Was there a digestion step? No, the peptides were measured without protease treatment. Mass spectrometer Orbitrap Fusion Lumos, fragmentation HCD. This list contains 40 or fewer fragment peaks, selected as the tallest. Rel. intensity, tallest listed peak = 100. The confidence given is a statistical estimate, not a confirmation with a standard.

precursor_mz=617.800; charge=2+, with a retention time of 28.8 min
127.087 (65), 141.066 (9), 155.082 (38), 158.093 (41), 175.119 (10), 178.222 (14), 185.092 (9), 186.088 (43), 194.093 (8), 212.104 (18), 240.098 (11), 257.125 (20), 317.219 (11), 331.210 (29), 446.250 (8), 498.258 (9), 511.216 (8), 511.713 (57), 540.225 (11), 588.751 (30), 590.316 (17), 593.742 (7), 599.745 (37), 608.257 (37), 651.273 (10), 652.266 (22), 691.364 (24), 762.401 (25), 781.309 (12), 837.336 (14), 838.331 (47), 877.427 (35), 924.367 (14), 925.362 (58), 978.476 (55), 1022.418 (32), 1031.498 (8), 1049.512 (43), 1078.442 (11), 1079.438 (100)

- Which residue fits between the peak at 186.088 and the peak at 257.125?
  The separation is 71.037, consistent with alanine (A) at residue mass 71.037.

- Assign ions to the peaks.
  - y3 +GLK, 317.219
- y6 +GSE, 590.316
- y7 +T, 691.364
- y8 +A, 762.401
- y9 +D, 877.427
- y10 +T, 978.476
- y11 +A, 1049.512
- b2 +NA, 186.088
- b3 +A, 257.125
- y11-H2O, 1031.498
- b3-NH3, 240.098
- a2, 158.093

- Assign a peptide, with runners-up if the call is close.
  NAATDATGSEGLK
Probability correct: 0.99

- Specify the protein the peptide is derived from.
  Predicted protein (LOC123410370, F2D3S4, Hordeum vulgare), residues 378 to 390.

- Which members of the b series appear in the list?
  b2 and b3.